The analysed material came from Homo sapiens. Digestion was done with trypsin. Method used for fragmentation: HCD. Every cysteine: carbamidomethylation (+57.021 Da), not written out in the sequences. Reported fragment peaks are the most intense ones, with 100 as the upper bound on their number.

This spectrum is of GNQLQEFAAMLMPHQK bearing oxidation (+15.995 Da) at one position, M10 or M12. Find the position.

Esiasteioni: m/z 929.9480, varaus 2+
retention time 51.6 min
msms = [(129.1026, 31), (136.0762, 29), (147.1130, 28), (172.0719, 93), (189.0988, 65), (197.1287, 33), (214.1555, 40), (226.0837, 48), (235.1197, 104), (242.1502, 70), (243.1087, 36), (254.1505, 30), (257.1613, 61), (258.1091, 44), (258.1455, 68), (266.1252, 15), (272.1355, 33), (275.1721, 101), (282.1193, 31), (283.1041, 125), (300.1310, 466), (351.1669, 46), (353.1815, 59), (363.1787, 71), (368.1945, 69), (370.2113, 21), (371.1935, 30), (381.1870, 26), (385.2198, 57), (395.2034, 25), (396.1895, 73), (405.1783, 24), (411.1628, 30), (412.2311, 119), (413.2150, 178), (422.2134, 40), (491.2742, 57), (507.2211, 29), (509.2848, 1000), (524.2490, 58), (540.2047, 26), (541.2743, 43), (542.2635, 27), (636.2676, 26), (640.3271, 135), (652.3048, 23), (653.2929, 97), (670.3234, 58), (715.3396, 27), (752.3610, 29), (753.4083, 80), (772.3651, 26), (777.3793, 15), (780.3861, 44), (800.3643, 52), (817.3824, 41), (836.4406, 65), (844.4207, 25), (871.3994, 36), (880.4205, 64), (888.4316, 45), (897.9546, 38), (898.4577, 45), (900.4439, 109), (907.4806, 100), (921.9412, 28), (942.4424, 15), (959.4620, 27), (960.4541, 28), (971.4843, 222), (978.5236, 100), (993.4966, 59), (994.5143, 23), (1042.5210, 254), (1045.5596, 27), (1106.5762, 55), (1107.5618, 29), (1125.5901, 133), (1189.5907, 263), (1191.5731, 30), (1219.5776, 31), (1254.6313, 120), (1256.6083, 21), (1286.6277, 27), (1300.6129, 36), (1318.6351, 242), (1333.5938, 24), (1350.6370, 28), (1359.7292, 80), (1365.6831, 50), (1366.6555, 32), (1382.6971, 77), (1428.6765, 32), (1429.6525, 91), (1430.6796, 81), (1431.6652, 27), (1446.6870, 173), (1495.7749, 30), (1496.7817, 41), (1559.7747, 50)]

The modification resides on M10; written in full, GNQLQEFAAM[+15.9949]LMPHQK. Supporting ion data: y5 at 640.3271, y6 at 753.4083 and b11 at 1219.5776. Fit: M10, not M12.

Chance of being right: 99%
Ions assigned:
* 147.1130 = y1 +K
* 275.1721 = y2 +Q
* 412.2311 = y3 +H
* 509.2848 = y4 +P
* 640.3271 = y5 +M
* 753.4083 = y6 +L
* 900.4439 = y7 +M[+15.9949]
* 971.4843 = y8 +A
* 1042.5210 = y9 +A
* 1189.5907 = y10 +F
* 1318.6351 = y11 +E
* 1446.6870 = y12 +Q
* 1559.7747 = y13 +L
* 780.3861 = y13(2+)
* 844.4207 = y14(2+) +Q
* 172.0719 = b2 +GN
* 300.1310 = b3 +Q
* 413.2150 = b4 +L
* 541.2743 = b5 +Q
* 670.3234 = b6 +E
* 817.3824 = b7 +F
* 888.4316 = b8 +A
* 959.4620 = b9 +A
* 1219.5776 = b11 +M[+15.9949]L
* 129.1026 = y1-H2O
* 257.1613 = y2-H2O
* 258.1455 = y2-NH3
* 491.2742 = y4-H2O
* 907.4806 = y8-CH4SO
* 978.5236 = y9-CH4SO
* 1125.5901 = y10-CH4SO
* 1254.6313 = y11-CH4SO
* 1300.6129 = y11-H2O
* 1382.6971 = y12-CH4SO
* 1428.6765 = y12-H2O
* 715.3396 = y12-NH3(2+)
* 1495.7749 = y13-CH4SO
* 282.1193 = b3-H2O
* 283.1041 = b3-NH3
* 395.2034 = b4-H2O
* 396.1895 = b4-NH3
* 524.2490 = b5-NH3
* 652.3048 = b6-H2O
* 653.2929 = b6-NH3
* 800.3643 = b7-NH3
* 871.3994 = b8-NH3
* 942.4424 = b9-NH3
* 1286.6277 = b12-CH4SO
* 1333.5938 = b12-NH3
* 1429.6525 = b13-H2O
* 272.1355 = a3
* 385.2198 = a4
* 897.9546 = parent-CH4SO(2+)
* 214.1555 = internal-QL-CO
* 235.1197 = internal-PH
* 242.1502 = internal-QL
* 243.1087 = internal-NQ
* 258.1091 = internal-QE
* 266.1252 = internal-HQ
* 353.1815 = internal-LQE-H2O
* 363.1787 = internal-PHQ
* 370.2113 = internal-QLQ
* 371.1935 = internal-LQE
* 405.1783 = internal-QEF
* 898.4577 = parent-CH4SO(2+) isotope
* 1496.7817 = y13-CH4SO isotope